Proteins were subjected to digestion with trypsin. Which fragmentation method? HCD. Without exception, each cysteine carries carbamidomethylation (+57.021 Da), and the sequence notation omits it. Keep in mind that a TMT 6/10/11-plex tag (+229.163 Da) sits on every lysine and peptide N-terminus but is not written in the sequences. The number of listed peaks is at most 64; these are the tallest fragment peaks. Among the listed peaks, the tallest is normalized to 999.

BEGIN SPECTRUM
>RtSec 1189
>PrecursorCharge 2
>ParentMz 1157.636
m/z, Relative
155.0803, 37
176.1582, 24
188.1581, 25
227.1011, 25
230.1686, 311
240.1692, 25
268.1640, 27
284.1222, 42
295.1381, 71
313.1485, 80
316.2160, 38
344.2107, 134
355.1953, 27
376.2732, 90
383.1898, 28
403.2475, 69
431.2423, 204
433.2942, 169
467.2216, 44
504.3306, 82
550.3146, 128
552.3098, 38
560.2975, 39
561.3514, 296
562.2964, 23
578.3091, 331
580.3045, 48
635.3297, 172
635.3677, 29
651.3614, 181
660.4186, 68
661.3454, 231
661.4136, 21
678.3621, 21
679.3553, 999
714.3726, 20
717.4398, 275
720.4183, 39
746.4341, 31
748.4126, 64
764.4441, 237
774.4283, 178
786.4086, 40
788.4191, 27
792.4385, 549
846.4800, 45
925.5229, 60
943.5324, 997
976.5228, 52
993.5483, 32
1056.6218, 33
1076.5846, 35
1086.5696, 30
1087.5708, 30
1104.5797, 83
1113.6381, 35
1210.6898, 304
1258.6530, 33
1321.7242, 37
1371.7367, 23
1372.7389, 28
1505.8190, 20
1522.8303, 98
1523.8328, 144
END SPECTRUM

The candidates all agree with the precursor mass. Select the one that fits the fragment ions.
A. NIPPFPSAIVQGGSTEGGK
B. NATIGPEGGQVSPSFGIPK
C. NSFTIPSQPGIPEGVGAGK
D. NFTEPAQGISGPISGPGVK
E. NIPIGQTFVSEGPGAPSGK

Candidate C.

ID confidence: very high
Fragment assignments:
- b4, 679.3553
- y8, 943.5324
- b5, 792.4385
- b3, 578.3091
- intact tag, 230.1686
- y11, 1210.6898
- y4, 561.3514
- y6, 717.4398
- a5, 764.4441
- b4-H2O, 661.3454
- b2, 431.2423
- a4, 651.3614
- b5-H2O, 774.4283
- y2, 433.2942
- y14 isotope, 1523.8328
- b1, 344.2107
- a3, 550.3146
- y14, 1522.8303
- y1, 376.2732
- b8, 1104.5797
- y3, 504.3306
- int PSQ, 313.1485
- int PSQ-H2O, 295.1381
- a2, 403.2475
- y5, 660.4186
- y8-H2O, 925.5229
- b7, 976.5228
- int PSQPGI, 580.3045
- y7, 846.4800
- int PSQPG, 467.2216
- int PEG, 284.1222
- b3-H2O, 560.2975
- a1, 316.2160
- y12-NH3, 1321.7242
- int PG, 155.0803
- a8, 1076.5846
- y10, 1113.6381
- b10, 1258.6530
- y9, 1056.6218
- b8-H2O isotope, 1087.5708
- b8-H2O, 1086.5696
- int PEGV, 383.1898
- b11 isotope, 1372.7389
- int PGI, 268.1640
- int PE, 227.1011
- b11, 1371.7367